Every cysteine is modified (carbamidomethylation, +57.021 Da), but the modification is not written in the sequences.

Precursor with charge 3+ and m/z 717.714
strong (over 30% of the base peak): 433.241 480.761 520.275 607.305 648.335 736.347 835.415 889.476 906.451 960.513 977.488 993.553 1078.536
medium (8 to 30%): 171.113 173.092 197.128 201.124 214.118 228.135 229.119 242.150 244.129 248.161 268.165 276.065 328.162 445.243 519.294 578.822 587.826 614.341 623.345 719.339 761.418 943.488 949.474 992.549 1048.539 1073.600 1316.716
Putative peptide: KNLYELQAITAAVESSGQTK - 99%
Elemental formula: C93H155N25O33; Bonds covered: 14 of 19; Protein match: Major vault protein (NEMVEDRAFT_v1g238247, A7RH80); Protein positions: 772-791; Organism: Nematostella vectensis
Explained peaks: {"171.113": "internal-AV", "173.092": "internal-TA", "201.124": "internal-VE-28", "228.135": "internal-NL", "229.119": "internal-VE", "242.150": "internal-LQ", "244.129": "internal-TAA", "248.161": "y2", "433.241": "y4", "445.243": "b7^2", "480.761": "b8^2", "519.294": "b4", "520.275": "y5", "578.822": "b10-18^2", "587.826": "b10^2", "607.305": "y6", "614.341": "b11-18^2", "623.345": "b11^2", "648.335": "b5", "736.347": "y7", "761.418": "b6", "835.415": "y8", "889.476": "b7", "906.451": "y9", "943.488": "b8-17", "960.513": "b8", "977.488": "y10", "1073.600": "b9", "1078.536": "y11", "1316.716": "b12"}

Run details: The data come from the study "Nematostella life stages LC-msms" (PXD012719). Organism of origin: Nematostella vectensis. Peptides were produced with trypsin as the protease. Instrument: Q Exactive; fragmentation: HCD.